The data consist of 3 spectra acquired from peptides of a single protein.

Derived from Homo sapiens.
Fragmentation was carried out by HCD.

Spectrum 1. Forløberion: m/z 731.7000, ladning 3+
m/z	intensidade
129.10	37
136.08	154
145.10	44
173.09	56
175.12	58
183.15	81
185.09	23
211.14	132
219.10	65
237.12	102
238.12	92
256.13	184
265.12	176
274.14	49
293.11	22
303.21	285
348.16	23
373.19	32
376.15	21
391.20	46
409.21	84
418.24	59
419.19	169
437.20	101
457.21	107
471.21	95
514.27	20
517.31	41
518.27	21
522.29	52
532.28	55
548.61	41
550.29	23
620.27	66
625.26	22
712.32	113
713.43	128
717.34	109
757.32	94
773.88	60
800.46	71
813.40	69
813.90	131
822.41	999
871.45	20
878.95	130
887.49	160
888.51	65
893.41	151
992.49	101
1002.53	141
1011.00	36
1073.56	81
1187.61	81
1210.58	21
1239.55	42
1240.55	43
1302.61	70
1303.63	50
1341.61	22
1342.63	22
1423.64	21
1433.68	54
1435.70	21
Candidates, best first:
- ATTYIPLMDNADSSPVVDKR - secure
Annotation:
mz,ion
136.08,imm. Y
145.10,a2+
173.09,b2+
175.12,y1+
183.15,internal IP-CO
185.09,internal SP
211.14,internal IP
237.12,internal TY-CO
256.13,b3-H2O+
265.12,internal TY
274.14,b3+
303.21,y2+
409.21,a4+
418.24,y3+
419.19,b4-H2O+
437.20,b4+
457.21,internal PLMD
517.31,y4+
522.29,a5+
532.28,b5-H2O+
550.29,b5+
713.43,y6+
717.34,y13++
773.88,y14++
800.46,y7+
813.40,y15-H2O++
813.90,y15-NH3++
822.41,y15++
878.95,y16++
887.49,y8+
1002.53,y9+
1011.00,y18++
1073.56,y10+
1187.61,y11+
1433.68,y13+

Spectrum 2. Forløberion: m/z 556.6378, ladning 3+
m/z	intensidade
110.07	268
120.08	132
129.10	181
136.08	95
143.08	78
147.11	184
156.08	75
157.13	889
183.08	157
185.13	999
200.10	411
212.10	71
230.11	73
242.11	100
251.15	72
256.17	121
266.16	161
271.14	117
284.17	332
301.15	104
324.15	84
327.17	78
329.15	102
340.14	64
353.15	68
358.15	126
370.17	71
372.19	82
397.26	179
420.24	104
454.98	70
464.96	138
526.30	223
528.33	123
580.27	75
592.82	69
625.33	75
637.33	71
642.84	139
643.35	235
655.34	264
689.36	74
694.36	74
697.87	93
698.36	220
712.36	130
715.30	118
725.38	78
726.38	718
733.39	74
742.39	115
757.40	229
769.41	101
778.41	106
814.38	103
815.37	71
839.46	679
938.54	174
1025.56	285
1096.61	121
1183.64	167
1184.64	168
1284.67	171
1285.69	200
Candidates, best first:
- IAAQTSASVLAEELHK - secure
Annotation:
mz,ion
110.07,imm. H
129.10,y1-H2O+
143.08,internal AA
147.11,y1+
157.13,a2+
185.13,b2+
200.10,internal AQ
212.10,internal QT-H2O
230.11,internal QT
251.15,internal LH
256.17,b3+
266.16,y2-H2O+
271.14,internal AAQ
284.17,y2+
301.15,internal AQT
372.19,internal AAQT
397.26,y3+
420.24,y7++
526.30,y4+
625.33,b7-H2O+
637.33,y5-H2O+
642.84,y12++
643.35,b7+
655.34,y5+
697.87,y13-H2O++
698.36,y13-NH3++
712.36,b8-H2O+
726.38,y6+
733.39,y14-H2O++
742.39,y14++
839.46,y7+
938.54,y8+
1025.56,y9+
1096.61,y10+
1183.64,y11+
1184.64,y11+ M+1
1284.67,y12+

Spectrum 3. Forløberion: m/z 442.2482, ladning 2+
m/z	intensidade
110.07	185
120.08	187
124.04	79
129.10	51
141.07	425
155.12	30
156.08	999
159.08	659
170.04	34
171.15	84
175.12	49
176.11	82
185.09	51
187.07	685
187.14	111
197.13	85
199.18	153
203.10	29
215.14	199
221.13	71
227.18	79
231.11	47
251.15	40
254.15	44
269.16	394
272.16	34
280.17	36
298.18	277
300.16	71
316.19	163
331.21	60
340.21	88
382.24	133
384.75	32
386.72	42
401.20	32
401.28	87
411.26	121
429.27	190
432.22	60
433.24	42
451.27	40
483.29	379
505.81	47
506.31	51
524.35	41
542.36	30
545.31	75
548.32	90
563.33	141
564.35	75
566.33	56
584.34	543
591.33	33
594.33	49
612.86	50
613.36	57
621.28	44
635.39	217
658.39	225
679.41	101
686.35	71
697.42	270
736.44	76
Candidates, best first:
- GELTTLIH - secure
Annotation:
mz,ion
110.07,imm. H
156.08,y1+
159.08,a2+
185.09,internal TT-H2O
187.07,b2+
187.14,internal LT-CO
197.13,internal LT-H2O
199.18,internal LI-CO
203.10,internal TT
215.14,internal LT
227.18,internal LI
251.15,y2-H2O+
269.16,y2+
272.16,a3+
298.18,internal LTT-H2O
300.16,b3+
316.19,internal LTT
340.21,y6-H2O++
382.24,y3+
401.20,b4+
429.27,internal LTTL
433.24,p-H2O++
483.29,y4+
566.33,y5-H2O+
584.34,y5+
679.41,y6-H2O+
697.42,y6+

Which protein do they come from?
Kinectin (KTN1, Q86UP2).

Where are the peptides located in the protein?
ATTYIPLMDNADSSPVVDKR (230-249), GELTTLIH (325-332), IAAQTSASVLAEELHK (592-607).

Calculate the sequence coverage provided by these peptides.
Covered: 44 of 1357 residues = 3%.